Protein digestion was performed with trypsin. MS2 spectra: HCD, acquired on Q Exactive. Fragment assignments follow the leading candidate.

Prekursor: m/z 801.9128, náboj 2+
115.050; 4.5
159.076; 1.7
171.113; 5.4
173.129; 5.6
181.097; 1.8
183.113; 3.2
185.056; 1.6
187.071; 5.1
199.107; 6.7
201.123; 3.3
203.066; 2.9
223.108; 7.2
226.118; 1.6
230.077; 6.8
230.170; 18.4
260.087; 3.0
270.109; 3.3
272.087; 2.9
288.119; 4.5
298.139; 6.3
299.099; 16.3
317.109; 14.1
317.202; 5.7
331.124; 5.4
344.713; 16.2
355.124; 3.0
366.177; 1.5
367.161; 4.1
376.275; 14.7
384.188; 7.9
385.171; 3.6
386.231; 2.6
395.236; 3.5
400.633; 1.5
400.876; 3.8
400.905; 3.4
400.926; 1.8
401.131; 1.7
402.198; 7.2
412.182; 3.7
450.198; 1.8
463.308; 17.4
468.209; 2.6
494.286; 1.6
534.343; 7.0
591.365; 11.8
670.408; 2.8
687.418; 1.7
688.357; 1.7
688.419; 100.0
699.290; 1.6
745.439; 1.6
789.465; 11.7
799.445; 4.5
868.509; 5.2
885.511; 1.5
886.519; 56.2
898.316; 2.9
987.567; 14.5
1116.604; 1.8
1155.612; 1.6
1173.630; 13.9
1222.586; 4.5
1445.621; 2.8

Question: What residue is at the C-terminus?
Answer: Lysine, symbol K.

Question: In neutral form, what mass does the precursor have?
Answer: 1601.811 Da, where the mass equals 2 times (m/z − 1.00728).

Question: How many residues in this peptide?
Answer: The peptide has 15 residues.

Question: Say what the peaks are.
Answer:
376.275 → y1 +K[TMT6plex]
463.308 → y2 +S
534.343 → y3 +A
591.365 → y4 +G
688.419 → y5 +P
789.465 → y6 +T
886.519 → y7 +P
987.567 → y8 +T
494.286 → y8²⁺
1116.604 → y9 +E
1173.630 → y10 +G
115.050 → b2 +GG
230.077 → b3 +D
317.109 → b4 +S
670.408 → y5-H2O
868.509 → y7-H2O
1155.612 → y10-H2O
299.099 → b4-H2O
412.182 → b5-H2O
699.290 → b8-H2O
159.076 → int(AS)
171.113 → int(IG)
173.129 → int(SI-CO)
181.097 → int(TP-H2O)
183.113 → int(SI-H2O)
185.056 → int(DS-H2O)
187.071 → int(GE)
199.107 → int(TP)
201.123 → int(SI)
203.066 → int(DS)
226.118 → int(PGA)
260.087 → int(GDS)
270.109 → int(GET-H2O)
288.119 → int(GET)
385.171 → int(GETP)
230.170 → tag ion

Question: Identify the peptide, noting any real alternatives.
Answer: GGDSIGETPTPGASK[TMT6plex]
How sure: 99%
Next best: none